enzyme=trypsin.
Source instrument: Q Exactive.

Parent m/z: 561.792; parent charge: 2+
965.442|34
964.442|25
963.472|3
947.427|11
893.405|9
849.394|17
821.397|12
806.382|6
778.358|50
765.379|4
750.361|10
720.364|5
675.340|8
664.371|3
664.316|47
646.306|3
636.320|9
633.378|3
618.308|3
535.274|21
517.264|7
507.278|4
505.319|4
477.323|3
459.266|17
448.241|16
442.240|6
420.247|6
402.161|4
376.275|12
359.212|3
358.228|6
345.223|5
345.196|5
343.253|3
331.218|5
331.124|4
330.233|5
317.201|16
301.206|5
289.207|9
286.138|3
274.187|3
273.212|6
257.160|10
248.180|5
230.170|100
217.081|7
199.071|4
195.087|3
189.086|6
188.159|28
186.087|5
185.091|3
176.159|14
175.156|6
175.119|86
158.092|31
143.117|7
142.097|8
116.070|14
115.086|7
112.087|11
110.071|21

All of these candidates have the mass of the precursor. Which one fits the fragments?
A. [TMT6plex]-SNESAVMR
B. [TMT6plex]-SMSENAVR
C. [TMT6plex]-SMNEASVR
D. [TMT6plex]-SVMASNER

B, sequence [TMT6plex]-SMSENAVR. Series b and y, matched ions: 3 for A, 12 for B, 7 for C and 3 for D.

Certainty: confident, 99%
Peak labels: 230.170 is cleaved tag, 175.119 is y1, 778.358 is b5, 664.316 is b4, 158.092 is y1-NH3, 535.274 is b3, 459.266 is y4, 849.394 is b6, 317.201 is b1, 448.241 is b2, 821.397 is a6, 112.087 is immonium R-NH3, 257.160 is y2-NH3, 750.361 is a5, 636.320 is a4, 289.207 is a1, 675.340 is y6, 517.264 is b3-H2O, 217.081 is internal-SE, 806.382 is y7, 189.086 is internal-SE-CO, 442.240 is y4-NH3, 420.247 is a2, 345.223 is y3, 186.087 is internal-NA, 402.161 is internal-SENA, 507.278 is a3, 331.124 is internal-SEN, 199.071 is internal-SE-H2O, 274.187 is y2, 646.306 is b4-H2O